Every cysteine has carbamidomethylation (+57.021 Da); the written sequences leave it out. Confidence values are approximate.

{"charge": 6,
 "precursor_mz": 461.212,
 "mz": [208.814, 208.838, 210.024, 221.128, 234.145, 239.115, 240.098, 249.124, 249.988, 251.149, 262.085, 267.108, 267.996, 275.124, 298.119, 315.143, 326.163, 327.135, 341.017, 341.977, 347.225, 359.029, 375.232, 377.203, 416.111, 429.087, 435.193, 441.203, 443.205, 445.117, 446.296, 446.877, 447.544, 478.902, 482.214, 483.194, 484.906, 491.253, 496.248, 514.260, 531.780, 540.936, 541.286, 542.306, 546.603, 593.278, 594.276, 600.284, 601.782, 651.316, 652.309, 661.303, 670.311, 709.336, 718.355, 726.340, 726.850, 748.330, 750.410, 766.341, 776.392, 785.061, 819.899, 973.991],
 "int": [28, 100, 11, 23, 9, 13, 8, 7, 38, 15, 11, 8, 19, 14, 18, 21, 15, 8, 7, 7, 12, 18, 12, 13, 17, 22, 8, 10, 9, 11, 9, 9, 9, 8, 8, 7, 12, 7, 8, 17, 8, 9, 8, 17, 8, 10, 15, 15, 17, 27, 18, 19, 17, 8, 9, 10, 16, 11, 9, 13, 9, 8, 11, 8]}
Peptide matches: {"WQQGN[Deamidated]TFTCSVLHEGLHN[Deamidated]HHTEK": 0.95}
Modifications: deamidation on N5 and deamidation on N18; Formula: C119H172N36O39S; Backbone bonds with an ion: 12 of 22; Precursor neutral mass: 2761.228 Da; Residues the ladder does not order: W1-Q2, G4-T8, E14-H17, T21-K23
Peak labels:
y3	377.203
y4	514.260
y5	651.316
y5++	326.163
y6	766.341
y10++	601.782
y11++	670.311
y12++	726.850
y12+++	484.906
y13++	776.392
y14++	819.899
y15+++	600.284
b2	315.143
b3	443.205
y4-H2O	496.248
y4-NH3++	249.124
y6-H2O	748.330
y10-NH3++	593.278
y11-H2O++	661.303
y12-NH3++	718.355
b2-NH3	298.119
b4-H2O	482.214
b4-NH3	483.194
y5 isotope	652.309

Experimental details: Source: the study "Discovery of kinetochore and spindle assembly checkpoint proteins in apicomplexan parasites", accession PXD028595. The sample analysed here came from Plasmodium berghei anka. Conditions of this sample: strain: ANKA; extract: immunoprecipitation (on-bead digest). The mass spectrometer used for acquisition was Q Exactive HF.